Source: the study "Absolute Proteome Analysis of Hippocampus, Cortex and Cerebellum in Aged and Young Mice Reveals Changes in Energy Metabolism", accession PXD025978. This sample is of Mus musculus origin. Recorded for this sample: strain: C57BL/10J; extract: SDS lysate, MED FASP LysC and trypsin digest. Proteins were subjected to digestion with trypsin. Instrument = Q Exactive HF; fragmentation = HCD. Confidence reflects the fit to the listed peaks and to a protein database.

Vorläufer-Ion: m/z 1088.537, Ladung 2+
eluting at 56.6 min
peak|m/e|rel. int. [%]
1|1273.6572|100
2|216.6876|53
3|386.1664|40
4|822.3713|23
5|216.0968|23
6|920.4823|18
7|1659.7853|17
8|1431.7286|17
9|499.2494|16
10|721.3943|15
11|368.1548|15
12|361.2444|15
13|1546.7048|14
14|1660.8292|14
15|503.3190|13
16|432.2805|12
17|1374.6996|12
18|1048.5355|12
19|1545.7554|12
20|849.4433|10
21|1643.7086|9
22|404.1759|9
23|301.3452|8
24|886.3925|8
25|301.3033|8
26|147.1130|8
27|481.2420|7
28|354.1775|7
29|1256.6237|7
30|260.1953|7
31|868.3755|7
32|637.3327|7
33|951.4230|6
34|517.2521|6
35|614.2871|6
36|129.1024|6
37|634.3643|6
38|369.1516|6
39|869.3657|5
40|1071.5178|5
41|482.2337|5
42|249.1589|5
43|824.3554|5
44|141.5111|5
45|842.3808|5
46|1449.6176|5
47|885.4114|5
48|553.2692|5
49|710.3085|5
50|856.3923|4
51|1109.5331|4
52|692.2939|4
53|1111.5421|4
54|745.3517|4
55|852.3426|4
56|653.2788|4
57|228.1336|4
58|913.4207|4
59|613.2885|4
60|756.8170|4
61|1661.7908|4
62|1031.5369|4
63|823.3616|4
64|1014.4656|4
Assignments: 147.1130 -> y1 | 260.1953 -> y2 | 361.2444 -> y3 | 432.2805 -> y4 | 503.3190 -> y5 | 634.3643 -> y6 | 721.3943 -> y7 | 849.4433 -> y8 | 920.4823 -> y9 | 1048.5355 -> y10 | 1273.6572 -> y12 | 637.3327 -> y12++ | 1374.6996 -> y13 | 1431.7286 -> y14 | 1545.7554 -> y15 | 1659.7853 -> y16 | 216.0968 -> b2 | 404.1759 -> b4 | 517.2521 -> b5 | 745.3517 -> b7 | 129.1024 -> y1-H2O | 1031.5369 -> y10-NH3 | 1256.6237 -> y12-NH3 | 386.1664 -> b4-H2O | 499.2494 -> b5-H2O | 613.2885 -> b6-H2O | 614.2871 -> b6-NH3 | 885.4114 -> b9-H2O | 886.3925 -> b9-NH3 | 228.1336 -> internal IN | 354.1775 -> internal PQQ | 553.2692 -> internal PQQAQ
Ranked matches:
1. NTSTINNGTPQQAQSMAATIK | confident
Monoisotopic mass: 2175.0590 Da | Explained intensity: 63% | Bond coverage: 17 of 20 | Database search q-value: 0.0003 | Taxon: Mus musculus